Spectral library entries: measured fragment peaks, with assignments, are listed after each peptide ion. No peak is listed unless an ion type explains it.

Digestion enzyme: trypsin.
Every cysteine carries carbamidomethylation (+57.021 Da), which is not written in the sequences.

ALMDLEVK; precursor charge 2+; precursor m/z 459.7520
mz = 72.082 height = 35 annotation = immonium V | mz = 84.045 height = 29 annotation = immonium E-H2O | mz = 84.081 height = 24 annotation = immonium K-NH3 | mz = 86.097 height = 684 annotation = immonium L/I | mz = 104.053 height = 96 annotation = immonium M | mz = 129.102 height = 54 annotation = y1-H2O |
mz = 130.087 height = 32 annotation = y1-NH3 | mz = 147.113 height = 57 annotation = y1 | mz = 157.134 height = 1000 annotation = a2 | mz = 185.129 height = 198 annotation = b2 | mz = 201.123 height = 36 annotation = DL-CO internal | mz = 229.118 height = 35 annotation = DL internal |
mz = 243.134 height = 33 annotation = LE internal | mz = 246.181 height = 152 annotation = y2 | mz = 247.075 height = 53 annotation = MD internal | mz = 342.203 height = 19 annotation = LEV internal | mz = 357.214 height = 33 annotation = y3-H2O | mz = 358.161 height = 59 annotation = DLE internal |
mz = 360.160 height = 52 annotation = LMD internal | mz = 375.224 height = 18 annotation = y3 | mz = 457.231 height = 22 annotation = DLEV internal | mz = 488.308 height = 106 annotation = y4 | mz = 489.203 height = 101 annotation = MDLE internal | mz = 603.336 height = 131 annotation = y5 |
mz = 734.377 height = 88 annotation = y6
Match confidence: confident

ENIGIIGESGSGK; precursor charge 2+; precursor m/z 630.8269
mz = 102.056 height = 73 annotation = a1 | mz = 129.103 height = 770 annotation = y1-H2O | mz = 130.087 height = 203 annotation = y1-NH3 | mz = 147.113 height = 317 annotation = y1 | mz = 200.140 height = 102 annotation = NI-CO internal | mz = 204.135 height = 79 annotation = y2 |
mz = 216.099 height = 94 annotation = a2 | mz = 226.083 height = 664 annotation = b2-H2O | mz = 227.066 height = 59 annotation = b2-NH3 | mz = 228.136 height = 70 annotation = NI internal | mz = 244.094 height = 922 annotation = b2 | mz = 291.168 height = 103 annotation = y3 |
mz = 339.167 height = 199 annotation = b3-H2O | mz = 348.189 height = 75 annotation = y4 | mz = 396.189 height = 533 annotation = b4-H2O | mz = 397.176 height = 63 annotation = b4-NH3 | mz = 414.200 height = 208 annotation = b4 | mz = 417.210 height = 64 annotation = y5-H2O |
mz = 435.220 height = 276 annotation = y5 | mz = 527.280 height = 75 annotation = b5 | mz = 564.266 height = 62 annotation = y6 | mz = 621.287 height = 897 annotation = y7 | mz = 734.371 height = 1000 annotation = y8 | mz = 847.460 height = 94 annotation = y9 |
mz = 904.477 height = 618 annotation = y10
Match confidence: confident

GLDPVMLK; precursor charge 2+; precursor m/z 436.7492
mz = 70.066 height = 40 annotation = immonium P | mz = 72.082 height = 50 annotation = immonium V | mz = 84.081 height = 22 annotation = immonium K-NH3 | mz = 86.097 height = 390 annotation = immonium L/I | mz = 88.040 height = 19 annotation = immonium D | mz = 129.102 height = 32 annotation = y1-H2O |
mz = 130.086 height = 33 annotation = y1-NH3 | mz = 143.118 height = 1000 annotation = a2 | mz = 147.113 height = 57 annotation = y1 | mz = 169.134 height = 45 annotation = PV-CO internal | mz = 171.113 height = 187 annotation = b2 | mz = 197.129 height = 52 annotation = PV internal |
mz = 229.119 height = 26 annotation = LD internal | mz = 260.197 height = 61 annotation = y2 | mz = 286.139 height = 64 annotation = b3 | mz = 294.183 height = 84 annotation = y5++ | mz = 312.156 height = 82 annotation = DPV internal | mz = 328.169 height = 81 annotation = PVM internal |
mz = 391.237 height = 107 annotation = y3 | mz = 441.254 height = 30 annotation = PVML internal | mz = 443.194 height = 52 annotation = DPVM internal | mz = 490.307 height = 37 annotation = y4 | mz = 587.359 height = 135 annotation = y5 | mz = 702.387 height = 16 annotation = y6
Match confidence: confident

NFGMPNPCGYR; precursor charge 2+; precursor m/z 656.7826
mz = 104.053 height = 16 annotation = immonium M | mz = 120.081 height = 271 annotation = immonium F | mz = 136.076 height = 126 annotation = immonium Y | mz = 175.119 height = 58 annotation = y1 | mz = 212.103 height = 96 annotation = PN internal | mz = 234.124 height = 431 annotation = a2 |
mz = 245.092 height = 148 annotation = b2-NH3 | mz = 262.119 height = 787 annotation = b2 | mz = 301.129 height = 16 annotation = b3-H2O | mz = 302.114 height = 49 annotation = b3-NH3 | mz = 319.140 height = 904 annotation = b3 | mz = 395.203 height = 21 annotation = y3 |
mz = 432.196 height = 100 annotation = y7++ | mz = 450.183 height = 16 annotation = b4 | mz = 652.288 height = 219 annotation = y5 | mz = 863.384 height = 1000 annotation = y7 | mz = 994.417 height = 45 annotation = y8 | mz = 1051.449 height = 232 annotation = y9
Match confidence: confident